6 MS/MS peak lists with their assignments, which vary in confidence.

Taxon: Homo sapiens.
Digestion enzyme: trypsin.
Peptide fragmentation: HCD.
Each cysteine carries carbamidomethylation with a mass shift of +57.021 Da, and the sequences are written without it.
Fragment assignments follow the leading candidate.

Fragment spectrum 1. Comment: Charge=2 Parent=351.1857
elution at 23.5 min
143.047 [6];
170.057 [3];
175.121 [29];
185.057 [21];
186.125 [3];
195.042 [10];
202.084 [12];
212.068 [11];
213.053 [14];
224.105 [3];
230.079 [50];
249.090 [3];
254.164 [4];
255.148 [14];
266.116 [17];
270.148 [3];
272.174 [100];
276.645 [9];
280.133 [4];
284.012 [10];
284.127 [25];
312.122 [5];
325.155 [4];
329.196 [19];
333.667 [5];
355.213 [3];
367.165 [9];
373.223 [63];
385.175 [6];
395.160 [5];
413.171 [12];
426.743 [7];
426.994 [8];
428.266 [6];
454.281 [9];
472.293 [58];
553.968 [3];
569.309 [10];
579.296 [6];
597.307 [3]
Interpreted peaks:
- y1, 175.121
- y2, 272.174
- y3, 373.223
- y4, 472.293
- b2, 230.079
- y2-H2O, 254.164
- y2-NH3, 255.148
- y3-H2O, 355.213
- y4-H2O, 454.281
- y5-NH3, 569.309
- b2-H2O, 212.068
- b2-NH3, 213.053
- b3-NH3, 312.122
- b4-NH3, 413.171
- a2, 202.084
Call: DNVTPR (good)

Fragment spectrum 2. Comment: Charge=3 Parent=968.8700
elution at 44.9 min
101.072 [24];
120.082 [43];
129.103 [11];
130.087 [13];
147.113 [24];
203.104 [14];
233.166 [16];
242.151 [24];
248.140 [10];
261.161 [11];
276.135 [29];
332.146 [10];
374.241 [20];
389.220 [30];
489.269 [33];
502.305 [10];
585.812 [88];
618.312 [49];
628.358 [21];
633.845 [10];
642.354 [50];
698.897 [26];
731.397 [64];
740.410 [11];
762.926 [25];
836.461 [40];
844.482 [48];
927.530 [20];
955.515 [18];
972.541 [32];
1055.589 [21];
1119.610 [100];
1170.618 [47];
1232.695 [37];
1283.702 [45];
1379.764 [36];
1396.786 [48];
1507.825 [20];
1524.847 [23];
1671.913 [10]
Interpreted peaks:
- y1, 147.113
- y3, 374.241
- y4, 489.269
- y5, 618.312
- y6, 731.397
- y7, 844.482
- y8, 972.541
- y9, 1119.610
- y10, 1232.695
- y11, 1379.764
- y12, 1507.825
- b2, 203.104
- b3, 332.146
- b8, 927.530
- b9, 1055.589
- b10, 1170.618
- b10++, 585.812
- b11, 1283.702
- b11++, 642.354
- b12, 1396.786
- b12++, 698.897
- b13, 1524.847
- b13++, 762.926
- b14, 1671.913
- b14++, 836.461
- y1-H2O, 129.103
- y1-NH3, 130.087
- y8-NH3, 955.515
- b11-NH3++, 633.845
- int. FI-CO, 233.166
- int. LQ, 242.151
- int. QF-CO, 248.140
- int. FI, 261.161
- int. QF, 276.135
- int. LQF, 389.220
- int. LLQF, 502.305
- Q immonium, 101.072
- F immonium, 120.082
Call: TTEVLRNLQDLLQFIFQLIEDNIK picked at isotope +1 (good)

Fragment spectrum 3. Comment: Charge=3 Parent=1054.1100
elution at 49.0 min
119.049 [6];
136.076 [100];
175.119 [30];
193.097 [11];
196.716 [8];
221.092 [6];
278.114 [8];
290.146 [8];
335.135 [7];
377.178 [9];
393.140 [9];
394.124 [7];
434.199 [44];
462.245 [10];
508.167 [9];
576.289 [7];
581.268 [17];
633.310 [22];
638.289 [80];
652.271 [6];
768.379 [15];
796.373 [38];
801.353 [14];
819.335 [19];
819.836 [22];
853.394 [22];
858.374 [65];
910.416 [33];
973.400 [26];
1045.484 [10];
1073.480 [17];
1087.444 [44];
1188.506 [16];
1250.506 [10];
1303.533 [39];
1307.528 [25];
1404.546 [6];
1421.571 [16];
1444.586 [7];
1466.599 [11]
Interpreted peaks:
- y1, 175.119
- y2, 290.146
- y3, 377.178
- y4, 434.199
- y5, 581.268
- y6, 638.289
- y7, 801.353
- y8, 858.374
- y9, 973.400
- y10, 1087.444
- y11, 1250.506
- y12, 1307.528
- y13, 1421.571
- y13-NH3, 1404.546
- int. YG-CO, 193.097
- int. YG, 221.092
- int. YN, 278.114
- int. YNG, 335.135
- int. DYN, 393.140
- int. YDD, 394.124
- int. DDYN, 508.167
- Y immonium, 136.076
Call: MRRGAYGGGYGGYDDYNGYNDGYGFGSDR (good)

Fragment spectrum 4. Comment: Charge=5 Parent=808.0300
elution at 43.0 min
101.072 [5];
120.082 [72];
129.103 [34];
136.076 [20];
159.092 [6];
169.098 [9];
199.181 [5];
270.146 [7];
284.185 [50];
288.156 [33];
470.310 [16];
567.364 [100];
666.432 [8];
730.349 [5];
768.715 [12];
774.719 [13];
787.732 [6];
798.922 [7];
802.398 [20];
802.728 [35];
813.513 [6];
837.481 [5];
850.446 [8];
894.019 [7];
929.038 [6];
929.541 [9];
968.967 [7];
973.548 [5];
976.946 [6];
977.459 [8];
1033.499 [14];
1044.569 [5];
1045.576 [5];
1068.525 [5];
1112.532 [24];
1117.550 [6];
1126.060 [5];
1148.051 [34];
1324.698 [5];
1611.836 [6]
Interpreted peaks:
- y4, 470.310
- y5, 567.364
- y5++, 284.185
- y6, 666.432
- y7, 813.513
- y14++, 837.481
- y15++, 894.019
- y16++, 929.541
- b9, 1117.550
- b12++, 730.349
- b17++, 976.946
- b18++, 1033.499
- Q immonium, 101.072
- F immonium, 120.082
- Y immonium, 136.076
- W immonium, 159.092
Call: WEDPGKQLYNVEATSYALLALLQ[Deamidated]LKDFDFVPPVVR (tentative); or WEDPGKQLYNVEATSYALLALLQLKDFDFVPPVVR picked at isotope +1 (speculative)
Deamidation and a 13C precursor both add about 1 Da.

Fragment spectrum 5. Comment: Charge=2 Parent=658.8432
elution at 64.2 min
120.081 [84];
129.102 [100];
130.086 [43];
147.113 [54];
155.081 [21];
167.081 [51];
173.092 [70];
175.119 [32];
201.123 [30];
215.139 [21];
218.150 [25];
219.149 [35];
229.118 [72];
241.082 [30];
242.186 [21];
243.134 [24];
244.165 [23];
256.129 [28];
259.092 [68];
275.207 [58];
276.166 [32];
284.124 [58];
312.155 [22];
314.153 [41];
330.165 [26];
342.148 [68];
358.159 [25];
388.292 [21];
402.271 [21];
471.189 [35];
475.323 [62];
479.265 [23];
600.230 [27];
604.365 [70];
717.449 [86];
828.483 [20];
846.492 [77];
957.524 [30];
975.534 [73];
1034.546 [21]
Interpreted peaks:
- y1, 147.113
- y2, 275.207
- y3, 388.292
- y4, 475.323
- y5, 604.365
- y6, 717.449
- y7, 846.492
- y8, 975.534
- b3, 342.148
- b4, 471.189
- b5, 600.230
- y1-H2O, 129.102
- y1-NH3, 130.086
- y7-H2O, 828.483
- y8-H2O, 957.524
- y8-H2O++, 479.265
- a3, 314.153
- int. SL, 201.123
- int. EI-CO, 215.139
- int. VE, 229.118
- int. EE-H2O, 241.082
- int. LK, 242.186
- int. EI, 243.134
- int. EE, 259.092
- int. IES-H2O, 312.155
- int. IES, 330.165
- int. VEE, 358.159
Call: [Gln->pyro-Glu]-QMVEEIESLKK (firm)

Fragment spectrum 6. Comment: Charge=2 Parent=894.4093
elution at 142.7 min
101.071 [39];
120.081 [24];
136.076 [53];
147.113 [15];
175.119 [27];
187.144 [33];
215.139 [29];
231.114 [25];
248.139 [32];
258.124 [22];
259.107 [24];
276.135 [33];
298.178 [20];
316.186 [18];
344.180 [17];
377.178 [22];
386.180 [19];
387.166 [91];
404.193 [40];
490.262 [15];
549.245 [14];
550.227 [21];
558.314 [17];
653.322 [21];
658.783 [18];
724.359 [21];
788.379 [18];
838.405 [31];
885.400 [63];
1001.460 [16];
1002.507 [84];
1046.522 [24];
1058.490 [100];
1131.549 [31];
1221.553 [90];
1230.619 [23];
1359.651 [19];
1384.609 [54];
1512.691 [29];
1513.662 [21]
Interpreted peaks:
- y1, 175.119
- y3, 377.178
- y4, 490.262
- y5, 653.322
- y6, 724.359
- y7, 838.405
- y8, 1001.460
- y9, 1058.490
- y10, 1221.553
- y11, 1384.609
- y12, 1512.691
- b2, 276.135
- b3, 404.193
- b2-H2O, 258.124
- b2-NH3, 259.107
- b3-H2O, 386.180
- b3-NH3, 387.166
- b4-H2O, 549.245
- b4-NH3, 550.227
- a1, 101.071
- a2, 248.139
- precursor-H2O++, 885.400
- F immonium, 120.081
- Y immonium, 136.076
Call: QFQYYGYNAYLSDR (firm)